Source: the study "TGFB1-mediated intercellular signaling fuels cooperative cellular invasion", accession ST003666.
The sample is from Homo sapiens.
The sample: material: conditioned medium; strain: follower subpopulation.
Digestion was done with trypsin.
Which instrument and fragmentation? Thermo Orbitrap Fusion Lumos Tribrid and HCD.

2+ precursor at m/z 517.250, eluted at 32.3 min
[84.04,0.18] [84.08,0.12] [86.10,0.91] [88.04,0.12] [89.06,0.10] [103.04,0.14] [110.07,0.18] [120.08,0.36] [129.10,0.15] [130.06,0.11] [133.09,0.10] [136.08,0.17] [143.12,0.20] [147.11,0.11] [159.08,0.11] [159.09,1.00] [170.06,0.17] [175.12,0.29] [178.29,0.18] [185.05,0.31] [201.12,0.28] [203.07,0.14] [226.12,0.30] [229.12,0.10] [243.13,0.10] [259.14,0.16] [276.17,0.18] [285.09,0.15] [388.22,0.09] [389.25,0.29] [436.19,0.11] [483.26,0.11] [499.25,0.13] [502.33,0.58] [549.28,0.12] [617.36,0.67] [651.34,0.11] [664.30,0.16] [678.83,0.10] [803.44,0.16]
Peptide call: DDWDLITR
Match confidence: 99%
PTMs: none
Formula: C45H68N12O16
Share of listed intensity explained: 54%
Backbone bonds with an ion: 6 of 7
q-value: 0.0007
Protein's organism: Homo sapiens
Neutral mass: 1032.485 Da
Marked peaks: 159.09 (immonium W) | 86.10 (immonium L/I) | 617.36 (y5) | 502.33 (y4) | 175.12 (y1) | 389.25 (y3) | 201.12 (int(DL-28)) | 276.17 (y2) | 259.14 (y2-17) | 803.44 (y6) | 203.07 (a2) | 88.04 (a1) | 229.12 (int(DL))